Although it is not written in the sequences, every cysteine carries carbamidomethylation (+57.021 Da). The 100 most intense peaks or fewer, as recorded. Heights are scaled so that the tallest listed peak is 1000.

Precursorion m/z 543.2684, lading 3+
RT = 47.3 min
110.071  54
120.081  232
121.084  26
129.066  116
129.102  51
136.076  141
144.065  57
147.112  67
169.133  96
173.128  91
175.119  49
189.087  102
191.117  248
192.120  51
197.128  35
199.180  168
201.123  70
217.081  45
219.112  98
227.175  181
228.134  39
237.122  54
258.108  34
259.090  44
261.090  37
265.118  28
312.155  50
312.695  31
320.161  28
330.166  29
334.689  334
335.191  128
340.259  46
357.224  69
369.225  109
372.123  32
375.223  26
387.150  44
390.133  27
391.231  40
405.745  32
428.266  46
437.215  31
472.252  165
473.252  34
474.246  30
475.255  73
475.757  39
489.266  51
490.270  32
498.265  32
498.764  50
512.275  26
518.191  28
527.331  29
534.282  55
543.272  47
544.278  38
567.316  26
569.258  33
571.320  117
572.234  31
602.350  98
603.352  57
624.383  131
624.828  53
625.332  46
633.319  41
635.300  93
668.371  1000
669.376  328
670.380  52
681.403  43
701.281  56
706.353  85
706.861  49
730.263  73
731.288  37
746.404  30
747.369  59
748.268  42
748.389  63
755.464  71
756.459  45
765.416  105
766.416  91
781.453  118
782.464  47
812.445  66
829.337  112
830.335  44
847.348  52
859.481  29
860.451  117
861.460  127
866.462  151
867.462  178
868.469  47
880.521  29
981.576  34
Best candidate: DTYDALHMQALPPR - 0.90
Modifications: none | Calculated monoisotopic mass: 1626.7824 Da | Error: +0.6 ppm | Bonds covered: 8 of 13 | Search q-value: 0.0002 | Order not fixed by the main ion series: D1-T2, A5-L6, Q9-L11
Assignments: 110.071 [imm. H] | 136.076 [imm. Y] | 175.119 [y1] | 189.087 [a2] | 217.081 [b2] | 369.225 [y3] | 475.255 [y8(2+)] | 475.757 [y8(2+) 13C] | 567.316 [y10(2+)] | 624.828 [y11(2+)] | 625.332 [y11(2+) 13C] | 681.403 [y6] | 706.353 [y12(2+)] | 706.861 [y12(2+) 13C] | 812.445 [y7]
Likely co-fragmented peptide: AFTYINLDK, charge 2, m/z 542.79; its peaks: 147.112 [y1] | 219.112 [b2] | 320.161 [b3] | 375.223 [y3] | 489.266 [y4] | 602.350 [y5] | 765.416 [y6] | 866.462 [y7]

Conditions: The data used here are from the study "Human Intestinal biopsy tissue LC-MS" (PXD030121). The sample under study is from Homo sapiens. The sample: material: colon biopsy tissue; clinical group: severe ulcerative colitis; treatment: none (no infliximab history). Digested with trypsin. These are HCD spectra acquired on Orbitrap Exploris 480.